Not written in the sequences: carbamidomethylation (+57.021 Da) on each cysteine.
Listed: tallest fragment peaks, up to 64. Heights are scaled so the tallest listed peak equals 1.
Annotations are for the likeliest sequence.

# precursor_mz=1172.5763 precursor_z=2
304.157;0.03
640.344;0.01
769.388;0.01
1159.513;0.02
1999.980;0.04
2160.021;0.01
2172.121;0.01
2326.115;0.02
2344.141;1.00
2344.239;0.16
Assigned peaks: p 2344.141, y18 1999.980, y2 304.157, y10 1159.513, y19 2160.021, b7 769.388, b6 640.344
Putative peptide: ALCPVVEFGLVGSTMHQVDER [highly likely]
Intensity explained: 85%
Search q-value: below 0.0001
From protein: Succinyl-diaminopimelate desuccinylase (dapE, B8GYE7)
Protein positions: 341-361
Protein's organism: Caulobacter vibrioides
Precursor neutral mass: 2343.138 Da

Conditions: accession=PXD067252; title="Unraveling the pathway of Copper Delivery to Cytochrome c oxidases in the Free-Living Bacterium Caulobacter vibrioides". Organism of origin: Caulobacter vibrioides NA1000. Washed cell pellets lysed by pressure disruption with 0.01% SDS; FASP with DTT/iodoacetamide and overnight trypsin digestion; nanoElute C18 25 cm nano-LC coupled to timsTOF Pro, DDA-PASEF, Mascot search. Recorded for this sample: strain: NA1000; material: whole cells. Proteins were proteolysed with trypsin. Instrument of acquisition: timsTOF Pro.